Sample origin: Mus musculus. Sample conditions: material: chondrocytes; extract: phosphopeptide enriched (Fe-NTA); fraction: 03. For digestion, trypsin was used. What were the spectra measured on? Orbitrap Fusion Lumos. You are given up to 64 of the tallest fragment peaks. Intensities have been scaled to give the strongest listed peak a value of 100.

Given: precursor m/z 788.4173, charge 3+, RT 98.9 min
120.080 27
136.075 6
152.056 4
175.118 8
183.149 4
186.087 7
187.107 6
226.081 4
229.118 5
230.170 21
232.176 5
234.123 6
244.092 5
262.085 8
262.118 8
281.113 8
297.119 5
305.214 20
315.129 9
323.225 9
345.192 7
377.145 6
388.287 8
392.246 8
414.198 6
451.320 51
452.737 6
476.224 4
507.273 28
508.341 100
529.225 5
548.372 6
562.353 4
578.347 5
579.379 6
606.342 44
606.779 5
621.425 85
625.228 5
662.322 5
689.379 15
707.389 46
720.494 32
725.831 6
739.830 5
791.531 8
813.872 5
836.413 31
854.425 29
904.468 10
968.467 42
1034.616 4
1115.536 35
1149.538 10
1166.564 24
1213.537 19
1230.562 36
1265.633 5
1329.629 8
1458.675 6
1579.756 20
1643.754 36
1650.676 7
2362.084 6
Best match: [+304.2071]-SDVTM[+15.9949]NFDVENAVLGK[+304.2071]
Est. probability: 99%
Chemical formula: C90[13C]14H169N21[15N]4O34S
Monoisotopic mass: 2362.2336 Da
Precursor mass error: -1.5 ppm
Bond coverage: 15 of 15
Source protein: Coagulation factor XIII A chain (F13a1, Q8BH61)
Position in protein: 517-532
Species: Mus musculus
Fragment assignments:
120.080 27 immonium F
136.075 6 ?
152.056 4 ?
175.118 8 ?
183.149 4 ?
186.087 7 int NA
187.107 6 ?
226.081 4 int EN-H2O
229.118 5 int VE
230.170 21 ?
232.176 5 ?
234.123 6 int NF-CO
244.092 5 int EN
262.085 8 int M[+15.9949]N
262.118 8 int NF
281.113 8 ?
297.119 5 int ENA-H2O
305.214 20 intact tag
315.129 9 int ENA
323.225 9 ?
345.192 7 ?
377.145 6 int NFD
388.287 8 ?
392.246 8 b1
414.198 6 int VENA
451.320 51 y1
452.737 6 ?
476.224 4 ?
507.273 28 b2
508.341 100 y2
529.225 5 ?
548.372 6 ?
562.353 4 ?
578.347 5 a3
579.379 6 ?
606.342 44 b3
606.779 5 ?
621.425 85 y3
625.228 5 ?
662.322 5 ?
689.379 15 b4-H2O
707.389 46 b4
720.494 32 y4
725.831 6 ?
739.830 5 ?
791.531 8 y5
813.872 5 ?
836.413 31 b5-H2O
854.425 29 b5
904.468 10 b6-CH4SO
968.467 42 b6
1034.616 4 y7
1115.536 35 b7
1149.538 10 ?
1166.564 24 b8-CH4SO
1213.537 19 b8-NH3
1230.562 36 b8
1265.633 5 b9-CH4SO
1329.629 8 b9
1458.675 6 b10
1579.756 20 b12-CH4SO
1643.754 36 b12
1650.676 7 ?
2362.084 6 ?